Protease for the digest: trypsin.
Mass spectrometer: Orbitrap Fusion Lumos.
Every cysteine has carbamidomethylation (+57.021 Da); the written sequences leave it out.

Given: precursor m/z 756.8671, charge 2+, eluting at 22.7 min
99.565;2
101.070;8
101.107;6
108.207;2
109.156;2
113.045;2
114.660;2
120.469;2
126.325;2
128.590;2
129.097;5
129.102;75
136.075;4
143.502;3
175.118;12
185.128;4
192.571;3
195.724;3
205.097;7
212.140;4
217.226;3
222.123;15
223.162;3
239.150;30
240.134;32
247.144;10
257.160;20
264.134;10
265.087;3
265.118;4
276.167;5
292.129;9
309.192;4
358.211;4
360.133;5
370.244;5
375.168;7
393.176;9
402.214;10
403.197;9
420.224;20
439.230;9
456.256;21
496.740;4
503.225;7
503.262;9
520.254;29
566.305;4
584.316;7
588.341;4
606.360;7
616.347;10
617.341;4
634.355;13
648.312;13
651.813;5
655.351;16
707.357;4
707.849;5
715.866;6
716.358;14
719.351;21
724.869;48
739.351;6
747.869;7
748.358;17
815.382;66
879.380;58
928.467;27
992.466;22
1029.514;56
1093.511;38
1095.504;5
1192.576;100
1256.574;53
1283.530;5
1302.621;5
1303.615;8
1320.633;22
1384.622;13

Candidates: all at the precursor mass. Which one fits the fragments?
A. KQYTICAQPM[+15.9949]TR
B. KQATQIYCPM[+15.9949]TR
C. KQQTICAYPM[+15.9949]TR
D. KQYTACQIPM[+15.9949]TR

A; KQYTICAQPM[+15.9949]TR. A count of matched b and y ions gives 14 for A, 6 for B, 6 for C and 10 for D.

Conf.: almost certain, 99%
Fragment ions: 101.070 [imm(Q)], 101.107 [a1], 136.075 [imm(Y)], 175.118 [y1], 239.150 [b2-18], 240.134 [b2-17], 257.160 [b2], 264.134 [int(QY-28)], 265.118 [int(YT)], 276.167 [y2], 292.129 [int(QY)], 360.133 [int(CAQ)], 375.168 [int(TIC)], 393.176 [int(QYT)], 402.214 [b3-18], 403.197 [b3-17], 420.224 [b3], 456.256 [y4-64], 496.740 [y8^2+], 503.225 [y4-17], 503.262 [b4-18], 520.254 [y4], 584.316 [y5-64], 606.360 [a5], 616.347 [b5-18], 634.355 [b5], 648.312 [y5], 655.351 [y6-64], 719.351 [y6], 724.869 [prec-64^2+], 747.869 [prec-18^2+], 748.358 [prec-17^2+], 815.382 [y7-64], 879.380 [y7], 928.467 [y8-64], 992.466 [y8], 1029.514 [y9-64], 1093.511 [y9], 1192.576 [y10-64], 1256.574 [y10], 1320.633 [y11-64], 1384.622 [y11]